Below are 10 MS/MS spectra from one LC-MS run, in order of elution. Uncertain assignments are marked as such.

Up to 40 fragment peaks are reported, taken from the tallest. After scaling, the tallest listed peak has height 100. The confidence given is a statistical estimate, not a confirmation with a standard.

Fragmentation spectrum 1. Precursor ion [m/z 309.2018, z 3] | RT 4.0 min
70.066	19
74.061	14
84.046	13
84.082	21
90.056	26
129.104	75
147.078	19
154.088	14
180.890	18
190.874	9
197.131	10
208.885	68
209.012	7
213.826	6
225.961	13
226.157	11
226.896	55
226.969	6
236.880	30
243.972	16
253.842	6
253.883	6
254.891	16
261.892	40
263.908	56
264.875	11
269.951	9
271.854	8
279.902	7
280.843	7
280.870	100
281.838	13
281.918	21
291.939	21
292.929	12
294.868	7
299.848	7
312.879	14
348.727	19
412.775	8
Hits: {"TKPKKPVGA": "good"}
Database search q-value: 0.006
Marked peaks:
70.066	19	imm(P)
74.061	14	a1
84.046	13	unknown
84.082	21	imm(K-NH3)
90.056	26	y1
129.104	75	unknown
147.078	19	y2
154.088	14	unknown
180.890	18	unknown
190.874	9	unknown
197.131	10	unknown
208.885	68	unknown
209.012	7	unknown
213.826	6	unknown
225.961	13	unknown
226.157	11	unknown
226.896	55	unknown
226.969	6	unknown
236.880	30	unknown
243.972	16	unknown
253.842	6	unknown
253.883	6	unknown
254.891	16	unknown
261.892	40	unknown
263.908	56	unknown
264.875	11	unknown
269.951	9	unknown
271.854	8	unknown
279.902	7	unknown
280.843	7	unknown
280.870	100	unknown
281.838	13	unknown
281.918	21	unknown
291.939	21	unknown
292.929	12	unknown
294.868	7	unknown
299.848	7	unknown
312.879	14	unknown
348.727	19	y7^2+
412.775	8	y8^2+

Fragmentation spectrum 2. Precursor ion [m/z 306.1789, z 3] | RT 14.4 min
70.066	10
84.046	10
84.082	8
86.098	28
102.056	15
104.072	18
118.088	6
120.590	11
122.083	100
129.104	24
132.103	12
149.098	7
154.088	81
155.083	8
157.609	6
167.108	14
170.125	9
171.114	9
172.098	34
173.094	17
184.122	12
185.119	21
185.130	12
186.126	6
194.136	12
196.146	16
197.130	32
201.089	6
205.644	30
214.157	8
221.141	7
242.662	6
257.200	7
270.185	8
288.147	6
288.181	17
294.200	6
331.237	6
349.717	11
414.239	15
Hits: {"AEEAGKKAL": "firm"}
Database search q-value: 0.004
Marked peaks:
70.066	10	unknown
84.046	10	imm(E-H2O)
84.082	8	imm(K-NH3)
86.098	28	imm(L/I)
102.056	15	imm(E)
104.072	18	unknown
118.088	6	unknown
120.590	11	unknown
122.083	100	unknown
129.104	24	unknown
132.103	12	y1
149.098	7	unknown
154.088	81	unknown
155.083	8	unknown
157.609	6	y3-NH3^2+
167.108	14	unknown
170.125	9	unknown
171.114	9	unknown
172.098	34	unknown
173.094	17	a2
184.122	12	unknown
185.119	21	unknown
185.130	12	y2-H2O
186.126	6	unknown
194.136	12	unknown
196.146	16	unknown
197.130	32	unknown
201.089	6	b2
205.644	30	unknown
214.157	8	unknown
221.141	7	unknown
242.662	6	unknown
257.200	7	unknown
270.185	8	unknown
288.147	6	unknown
288.181	17	unknown
294.200	6	y6^2+
331.237	6	y3
349.717	11	y7-H2O^2+
414.239	15	y8-H2O^2+

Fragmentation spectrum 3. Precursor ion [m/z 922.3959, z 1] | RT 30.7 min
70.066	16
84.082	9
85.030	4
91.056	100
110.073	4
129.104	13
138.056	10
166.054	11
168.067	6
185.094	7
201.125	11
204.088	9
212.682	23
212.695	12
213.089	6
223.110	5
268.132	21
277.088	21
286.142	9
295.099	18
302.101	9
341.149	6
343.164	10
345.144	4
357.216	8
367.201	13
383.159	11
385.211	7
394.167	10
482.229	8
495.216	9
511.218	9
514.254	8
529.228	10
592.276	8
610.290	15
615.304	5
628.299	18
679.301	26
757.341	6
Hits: {"GADPSTVEM(+15.99)": "firm"}
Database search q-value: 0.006
Marked peaks:
70.066	16	imm(P)
84.082	9	unknown
85.030	4	unknown
91.056	100	unknown
110.073	4	unknown
129.104	13	unknown
138.056	10	unknown
166.054	11	y1
168.067	6	unknown
185.094	7	unknown
201.125	11	unknown
204.088	9	unknown
212.682	23	unknown
212.695	12	unknown
213.089	6	unknown
223.110	5	unknown
268.132	21	PST-H2O internal
277.088	21	y2-H2O
286.142	9	PST internal
295.099	18	y2
302.101	9	unknown
341.149	6	b4
343.164	10	unknown
345.144	4	unknown
357.216	8	unknown
367.201	13	unknown
383.159	11	unknown
385.211	7	PSTV internal
394.167	10	y3
482.229	8	unknown
495.216	9	y4
511.218	9	b6-H2O
514.254	8	PSTVE internal
529.228	10	b6
592.276	8	unknown
610.290	15	b7-H2O
615.304	5	y6-CH4SO
628.299	18	b7
679.301	26	y6
757.341	6	b8

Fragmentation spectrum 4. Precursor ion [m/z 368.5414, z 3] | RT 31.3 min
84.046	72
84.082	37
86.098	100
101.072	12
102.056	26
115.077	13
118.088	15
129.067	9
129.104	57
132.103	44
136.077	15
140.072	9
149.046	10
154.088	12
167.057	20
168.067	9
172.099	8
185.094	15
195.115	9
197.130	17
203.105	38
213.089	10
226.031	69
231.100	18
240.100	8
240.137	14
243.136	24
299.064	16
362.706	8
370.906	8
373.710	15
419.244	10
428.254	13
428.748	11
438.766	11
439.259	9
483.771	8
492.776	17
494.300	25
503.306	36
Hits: {"TEQKEKVEL": "good"}
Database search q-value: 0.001
Marked peaks:
84.046	72	imm(E-H2O)
84.082	37	imm(K-NH3)
86.098	100	imm(L/I)
101.072	12	imm(Q)
102.056	26	imm(E)
115.077	13	unknown
118.088	15	unknown
129.067	9	unknown
129.104	57	unknown
132.103	44	y1
136.077	15	unknown
140.072	9	unknown
149.046	10	unknown
154.088	12	unknown
167.057	20	unknown
168.067	9	unknown
172.099	8	unknown
185.094	15	unknown
195.115	9	unknown
197.130	17	unknown
203.105	38	a2
213.089	10	b2-H2O
226.031	69	unknown
231.100	18	b2
240.100	8	unknown
240.137	14	unknown
243.136	24	y2-H2O
299.064	16	unknown
362.706	8	unknown
370.906	8	unknown
373.710	15	unknown
419.244	10	unknown
428.254	13	y7-H2O^2+
428.748	11	y7-NH3^2+
438.766	11	unknown
439.259	9	unknown
483.771	8	unknown
492.776	17	y8-H2O^2+
494.300	25	unknown
503.306	36	unknown

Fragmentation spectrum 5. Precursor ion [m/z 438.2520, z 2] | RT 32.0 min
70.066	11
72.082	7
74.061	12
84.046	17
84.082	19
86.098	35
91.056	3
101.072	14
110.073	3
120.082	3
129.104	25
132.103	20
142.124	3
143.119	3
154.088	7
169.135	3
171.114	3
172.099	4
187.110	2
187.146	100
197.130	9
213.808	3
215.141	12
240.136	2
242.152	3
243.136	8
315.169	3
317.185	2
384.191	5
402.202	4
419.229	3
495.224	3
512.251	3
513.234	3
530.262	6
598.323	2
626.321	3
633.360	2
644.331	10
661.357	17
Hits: {"KEGSQLTL": "fair", "TIKEGSQL": "speculative"}
Marked peaks, taking the likeliest candidate:
70.066	11	unknown
72.082	7	unknown
74.061	12	imm(T)
84.046	17	imm(E-H2O)
84.082	19	imm(K-NH3)
86.098	35	imm(L/I)
91.056	3	unknown
101.072	14	imm(Q)
110.073	3	unknown
120.082	3	unknown
129.104	25	unknown
132.103	20	y1
142.124	3	unknown
143.119	3	unknown
154.088	7	unknown
169.135	3	unknown
171.114	3	unknown
172.099	4	unknown
187.110	2	unknown
187.146	100	unknown
197.130	9	unknown
213.808	3	unknown
215.141	12	y2-H2O
240.136	2	b2-H2O
242.152	3	unknown
243.136	8	unknown
315.169	3	b3
317.185	2	unknown
384.191	5	b4-H2O
402.202	4	b4
419.229	3	unknown
495.224	3	unknown
512.251	3	b5-H2O
513.234	3	b5-NH3
530.262	6	b5
598.323	2	unknown
626.321	3	b6-NH3
633.360	2	unknown
644.331	10	unknown
661.357	17	unknown

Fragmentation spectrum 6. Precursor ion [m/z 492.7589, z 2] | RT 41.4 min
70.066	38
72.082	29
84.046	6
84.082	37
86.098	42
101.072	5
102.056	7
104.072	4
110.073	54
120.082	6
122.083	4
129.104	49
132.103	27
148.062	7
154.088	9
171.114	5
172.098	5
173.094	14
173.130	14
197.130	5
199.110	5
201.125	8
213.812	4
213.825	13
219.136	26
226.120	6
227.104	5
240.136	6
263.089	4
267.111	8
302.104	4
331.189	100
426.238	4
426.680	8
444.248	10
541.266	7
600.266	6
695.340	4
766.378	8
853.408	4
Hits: {"KEGPEPGASL": "good"}
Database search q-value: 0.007
Marked peaks:
70.066	38	imm(P)
72.082	29	unknown
84.046	6	imm(E-H2O)
84.082	37	imm(K-NH3)
86.098	42	imm(L/I)
101.072	5	unknown
102.056	7	imm(E)
104.072	4	unknown
110.073	54	unknown
120.082	6	unknown
122.083	4	unknown
129.104	49	unknown
132.103	27	y1
148.062	7	unknown
154.088	9	unknown
171.114	5	unknown
172.098	5	unknown
173.094	14	unknown
173.130	14	unknown
197.130	5	unknown
199.110	5	unknown
201.125	8	y2-H2O
213.812	4	unknown
213.825	13	unknown
219.136	26	y2
226.120	6	PGA internal
227.104	5	unknown
240.136	6	b2-H2O
263.089	4	unknown
267.111	8	unknown
302.104	4	unknown
331.189	100	unknown
426.238	4	y5-H2O
426.680	8	unknown
444.248	10	y5
541.266	7	b5
600.266	6	unknown
695.340	4	b7
766.378	8	b8
853.408	4	b9

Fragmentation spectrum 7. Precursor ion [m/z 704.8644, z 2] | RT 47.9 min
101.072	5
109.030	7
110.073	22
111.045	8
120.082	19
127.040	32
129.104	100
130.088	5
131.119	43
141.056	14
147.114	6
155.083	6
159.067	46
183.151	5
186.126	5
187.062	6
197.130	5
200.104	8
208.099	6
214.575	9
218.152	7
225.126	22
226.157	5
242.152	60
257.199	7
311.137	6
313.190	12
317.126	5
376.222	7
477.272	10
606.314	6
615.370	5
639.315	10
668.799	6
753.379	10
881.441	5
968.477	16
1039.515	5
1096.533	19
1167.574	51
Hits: {"LQAGASQFETSAAK": "firm"}
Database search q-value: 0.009
Marked peaks:
101.072	5	imm(Q)
109.030	7	unknown
110.073	22	unknown
111.045	8	unknown
120.082	19	imm(F)
127.040	32	unknown
129.104	100	y1-H2O
130.088	5	y1-NH3
131.119	43	unknown
141.056	14	unknown
147.114	6	y1
155.083	6	unknown
159.067	46	unknown
183.151	5	unknown
186.126	5	unknown
187.062	6	unknown
197.130	5	unknown
200.104	8	QA internal
208.099	6	unknown
214.575	9	unknown
218.152	7	y2
225.126	22	b2-NH3
226.157	5	unknown
242.152	60	b2
257.199	7	unknown
311.137	6	unknown
313.190	12	b3
317.126	5	unknown
376.222	7	y4
477.272	10	y5
606.314	6	y6
615.370	5	unknown
639.315	10	b7-NH3
668.799	6	unknown
753.379	10	y7
881.441	5	y8
968.477	16	y9
1039.515	5	y10
1096.533	19	y11
1167.574	51	y12

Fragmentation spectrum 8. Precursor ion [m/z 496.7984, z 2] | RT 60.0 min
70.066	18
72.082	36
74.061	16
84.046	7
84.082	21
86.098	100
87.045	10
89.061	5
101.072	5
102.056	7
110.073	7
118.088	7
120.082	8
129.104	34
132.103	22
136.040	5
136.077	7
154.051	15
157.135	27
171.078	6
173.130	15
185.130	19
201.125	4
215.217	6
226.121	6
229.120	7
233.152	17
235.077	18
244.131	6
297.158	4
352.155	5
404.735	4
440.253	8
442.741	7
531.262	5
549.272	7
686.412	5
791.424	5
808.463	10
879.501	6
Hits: {"IASFDKAKL": "good"}
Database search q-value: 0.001
Marked peaks:
70.066	18	unknown
72.082	36	unknown
74.061	16	unknown
84.046	7	unknown
84.082	21	imm(K-NH3)
86.098	100	imm(L/I)
87.045	10	unknown
89.061	5	unknown
101.072	5	unknown
102.056	7	unknown
110.073	7	unknown
118.088	7	unknown
120.082	8	imm(F)
129.104	34	unknown
132.103	22	y1
136.040	5	unknown
136.077	7	unknown
154.051	15	unknown
157.135	27	a2
171.078	6	unknown
173.130	15	unknown
185.130	19	b2
201.125	4	unknown
215.217	6	unknown
226.121	6	unknown
229.120	7	unknown
233.152	17	unknown
235.077	18	unknown
244.131	6	unknown
297.158	4	unknown
352.155	5	unknown
404.735	4	y7^2+
440.253	8	y8^2+
442.741	7	unknown
531.262	5	unknown
549.272	7	unknown
686.412	5	unknown
791.424	5	unknown
808.463	10	y7
879.501	6	y8

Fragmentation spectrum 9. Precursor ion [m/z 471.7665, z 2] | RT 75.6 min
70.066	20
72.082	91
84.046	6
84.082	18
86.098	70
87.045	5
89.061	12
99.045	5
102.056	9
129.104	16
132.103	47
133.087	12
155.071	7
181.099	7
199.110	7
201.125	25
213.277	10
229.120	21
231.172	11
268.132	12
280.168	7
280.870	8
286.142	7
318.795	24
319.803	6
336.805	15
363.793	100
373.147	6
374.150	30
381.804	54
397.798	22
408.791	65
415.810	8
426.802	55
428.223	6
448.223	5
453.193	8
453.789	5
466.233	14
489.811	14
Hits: {"VEPSTPTVL": "good", "EVGDIPTVL": "speculative"}
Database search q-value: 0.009
Marked peaks, taking the likeliest candidate:
70.066	20	imm(P)
72.082	91	imm(V)
84.046	6	imm(E-H2O)
84.082	18	unknown
86.098	70	imm(L/I)
87.045	5	unknown
89.061	12	unknown
99.045	5	unknown
102.056	9	imm(E)
129.104	16	unknown
132.103	47	y1
133.087	12	unknown
155.071	7	unknown
181.099	7	unknown
199.110	7	unknown
201.125	25	a2
213.277	10	unknown
229.120	21	b2
231.172	11	y2
268.132	12	PST-H2O internal
280.168	7	unknown
280.870	8	unknown
286.142	7	PST internal
318.795	24	unknown
319.803	6	unknown
336.805	15	unknown
363.793	100	unknown
373.147	6	unknown
374.150	30	unknown
381.804	54	unknown
397.798	22	unknown
408.791	65	unknown
415.810	8	unknown
426.802	55	unknown
428.223	6	unknown
448.223	5	unknown
453.193	8	unknown
453.789	5	unknown
466.233	14	unknown
489.811	14	unknown

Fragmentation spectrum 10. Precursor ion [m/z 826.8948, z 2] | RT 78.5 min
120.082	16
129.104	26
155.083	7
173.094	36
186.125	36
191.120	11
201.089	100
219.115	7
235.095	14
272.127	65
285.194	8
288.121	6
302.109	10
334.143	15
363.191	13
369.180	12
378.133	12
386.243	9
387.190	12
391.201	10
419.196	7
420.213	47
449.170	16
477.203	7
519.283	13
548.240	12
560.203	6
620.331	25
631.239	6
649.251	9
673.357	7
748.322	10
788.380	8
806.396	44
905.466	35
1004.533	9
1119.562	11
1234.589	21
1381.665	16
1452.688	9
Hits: {"AEAFDDVVGETVGKTD": "firm"}
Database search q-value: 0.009
Marked peaks:
120.082	16	imm(F)
129.104	26	unknown
155.083	7	unknown
173.094	36	a2
186.125	36	GK internal
191.120	11	AF-CO internal
201.089	100	b2
219.115	7	AF internal
235.095	14	y2
272.127	65	b3
285.194	8	VGK internal
288.121	6	GET internal
302.109	10	unknown
334.143	15	AFD internal
363.191	13	y3
369.180	12	unknown
378.133	12	FDD internal
386.243	9	TVGK internal
387.190	12	VGET internal
391.201	10	a4
419.196	7	b4
420.213	47	y4
449.170	16	AFDD internal
477.203	7	FDDV internal
519.283	13	y5
548.240	12	unknown
560.203	6	unknown
620.331	25	y6
631.239	6	b6-H2O
649.251	9	b6
673.357	7	unknown
748.322	10	b7
788.380	8	y8-H2O
806.396	44	y8
905.466	35	y9
1004.533	9	y10
1119.562	11	y11
1234.589	21	y12
1381.665	16	y13
1452.688	9	y14

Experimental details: The sample material stems from Homo sapiens. Recorded for this sample: strain: HAP1; material: cultured cells; extract: HLA class I immunopeptides (W6/32 immunoprecipitation). Digestion protocol: none (no protease). Acquisition: HCD on Q Exactive HF.